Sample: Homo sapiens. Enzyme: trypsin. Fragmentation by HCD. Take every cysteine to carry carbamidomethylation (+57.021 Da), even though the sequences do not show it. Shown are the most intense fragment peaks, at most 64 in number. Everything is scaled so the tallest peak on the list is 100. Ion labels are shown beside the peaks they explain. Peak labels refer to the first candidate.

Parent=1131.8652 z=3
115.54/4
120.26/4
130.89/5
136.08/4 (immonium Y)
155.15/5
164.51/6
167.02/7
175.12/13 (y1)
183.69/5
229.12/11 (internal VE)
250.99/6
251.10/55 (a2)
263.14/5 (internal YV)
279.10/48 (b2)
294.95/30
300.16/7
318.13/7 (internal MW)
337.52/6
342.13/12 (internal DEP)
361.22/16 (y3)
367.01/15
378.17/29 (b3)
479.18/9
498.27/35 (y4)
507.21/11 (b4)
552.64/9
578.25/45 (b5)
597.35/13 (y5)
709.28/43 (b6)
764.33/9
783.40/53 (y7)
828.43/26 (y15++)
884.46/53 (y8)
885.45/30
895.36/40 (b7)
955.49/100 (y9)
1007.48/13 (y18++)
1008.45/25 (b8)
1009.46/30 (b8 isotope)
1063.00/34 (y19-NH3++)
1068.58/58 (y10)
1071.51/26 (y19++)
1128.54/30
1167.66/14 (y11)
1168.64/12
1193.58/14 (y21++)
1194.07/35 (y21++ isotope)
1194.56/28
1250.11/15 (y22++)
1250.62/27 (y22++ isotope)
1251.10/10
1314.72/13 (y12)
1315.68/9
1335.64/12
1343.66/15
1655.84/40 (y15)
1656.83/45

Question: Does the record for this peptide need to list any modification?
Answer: No, none.

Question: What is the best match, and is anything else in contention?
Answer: DYVEAMWLMLQNDEPEDFVIATGEVHSVR (99%)

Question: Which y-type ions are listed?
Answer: y1, y3, y4, y5, y7, y8, y9, y10, y11, y12, y15, y18, y19, y21 and y22.

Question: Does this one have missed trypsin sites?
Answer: Missed cleavages: none.

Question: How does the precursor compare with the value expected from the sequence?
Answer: Theoretical m/z = 1131.8637, thus error = +1.3 ppm.